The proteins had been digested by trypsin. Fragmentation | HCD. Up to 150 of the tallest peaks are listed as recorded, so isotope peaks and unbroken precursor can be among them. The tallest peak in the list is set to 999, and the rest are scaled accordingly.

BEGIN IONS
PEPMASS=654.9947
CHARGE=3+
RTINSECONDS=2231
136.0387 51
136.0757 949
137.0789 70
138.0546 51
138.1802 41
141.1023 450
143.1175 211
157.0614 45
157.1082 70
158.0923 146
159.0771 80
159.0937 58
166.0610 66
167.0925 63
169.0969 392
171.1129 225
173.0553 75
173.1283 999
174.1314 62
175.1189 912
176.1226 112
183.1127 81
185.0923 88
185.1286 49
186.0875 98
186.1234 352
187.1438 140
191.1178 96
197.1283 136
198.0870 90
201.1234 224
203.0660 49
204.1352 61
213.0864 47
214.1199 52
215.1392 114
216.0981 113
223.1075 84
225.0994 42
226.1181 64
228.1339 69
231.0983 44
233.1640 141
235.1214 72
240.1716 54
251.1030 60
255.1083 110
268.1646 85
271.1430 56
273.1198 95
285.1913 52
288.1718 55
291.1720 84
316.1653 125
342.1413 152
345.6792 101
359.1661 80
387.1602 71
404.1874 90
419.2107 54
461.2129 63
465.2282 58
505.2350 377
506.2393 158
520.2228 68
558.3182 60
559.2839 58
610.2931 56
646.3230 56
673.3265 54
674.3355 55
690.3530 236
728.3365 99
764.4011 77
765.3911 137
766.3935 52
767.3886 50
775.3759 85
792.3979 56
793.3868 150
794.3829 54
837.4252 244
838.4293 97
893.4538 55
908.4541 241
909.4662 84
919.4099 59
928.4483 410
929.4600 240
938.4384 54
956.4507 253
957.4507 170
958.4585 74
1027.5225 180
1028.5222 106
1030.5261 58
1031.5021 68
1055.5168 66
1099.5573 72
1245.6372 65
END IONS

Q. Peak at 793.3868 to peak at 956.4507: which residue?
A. For a gap of 163.0639, the match is tyrosine (Y), with residue mass 163.0633.

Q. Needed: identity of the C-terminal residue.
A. Arginine, symbol R.

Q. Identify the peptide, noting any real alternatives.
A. SLSDRFSYVAFK[+57.0215]TNDR
Confidence: high

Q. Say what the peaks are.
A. 175.12 y1, 404.19 y3, 505.24 y4, 690.35 y5, 345.68 y5(2+), 837.43 y6, 419.21 y6(2+), 908.45 y7, 201.12 b2, 559.28 b5, 793.39 b7, 956.45 b8, 1055.52 b9, 157.11 y1-H2O, 158.09 y1-NH3, 273.12 y2-NH3, 387.16 y3-NH3, 673.33 y5-NH3, 183.11 b2-H2O, 271.14 b5-H2O(2+), 775.38 b7-H2O, 938.44 b8-H2O, 173.13 a2, 765.39 a7, 928.45 a8, 1027.52 a9, 143.12 internal-VA-CO, 171.11 internal-VA, 198.09 internal-TN-H2O, 203.07 internal-SD, 216.10 internal-TN, 223.11 internal-SY-CO, 251.10 internal-SY, 359.17 internal-SDR, 506.24 internal-SDRF, 136.08 Imm-Y, 137.08 Imm-Y isotope, 174.13 a2 isotope, 176.12 y1 isotope, 766.39 a7 isotope, 794.38 b7 isotope, 838.43 y6 isotope, 929.46 a8 isotope, 957.45 b8 isotope, 958.46 b8 2nd isotope, 1028.52 a9 isotope

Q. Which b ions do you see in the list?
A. b2, b5, b7, b8 and b9.

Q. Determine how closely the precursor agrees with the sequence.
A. Calculated m/z: 654.9938; error: +1.4 ppm.